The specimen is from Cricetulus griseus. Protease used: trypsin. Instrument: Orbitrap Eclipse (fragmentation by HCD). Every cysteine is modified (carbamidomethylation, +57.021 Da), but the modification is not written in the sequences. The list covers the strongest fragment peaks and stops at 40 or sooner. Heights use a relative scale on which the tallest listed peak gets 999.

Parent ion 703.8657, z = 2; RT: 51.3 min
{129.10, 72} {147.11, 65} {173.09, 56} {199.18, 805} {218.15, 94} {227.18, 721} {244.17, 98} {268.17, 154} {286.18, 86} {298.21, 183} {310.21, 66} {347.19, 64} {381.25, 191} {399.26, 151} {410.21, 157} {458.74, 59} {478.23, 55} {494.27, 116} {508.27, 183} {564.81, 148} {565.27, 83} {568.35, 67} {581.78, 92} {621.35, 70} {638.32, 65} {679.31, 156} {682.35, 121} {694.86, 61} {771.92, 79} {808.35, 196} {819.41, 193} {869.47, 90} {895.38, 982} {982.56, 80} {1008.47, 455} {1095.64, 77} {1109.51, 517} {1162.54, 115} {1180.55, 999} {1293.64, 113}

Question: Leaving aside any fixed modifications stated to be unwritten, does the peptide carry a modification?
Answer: No modification to report.

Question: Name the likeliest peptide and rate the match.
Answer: ILATLSENSMEAK
Confidence in the match: 99%
Close rivals: nothing close

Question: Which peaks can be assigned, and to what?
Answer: 147.11 -> y1, 218.15 -> y2, 347.19 -> y3, 478.23 -> y4, 565.27 -> y5, 679.31 -> y6, 808.35 -> y7, 895.38 -> y8, 1008.47 -> y9, 1109.51 -> y10, 1180.55 -> y11, 1293.64 -> y12, 227.18 -> b2, 298.21 -> b3, 399.26 -> b4, 129.10 -> y1-H2O, 1162.54 -> y11-H2O, 581.78 -> y11-H2O^2, 638.32 -> y12-H2O^2, 381.25 -> b4-H2O, 199.18 -> a2, 694.86 -> p-H2O^2, 173.09 -> int. AT, 268.17 -> int. LAT-H2O, 286.18 -> int. LAT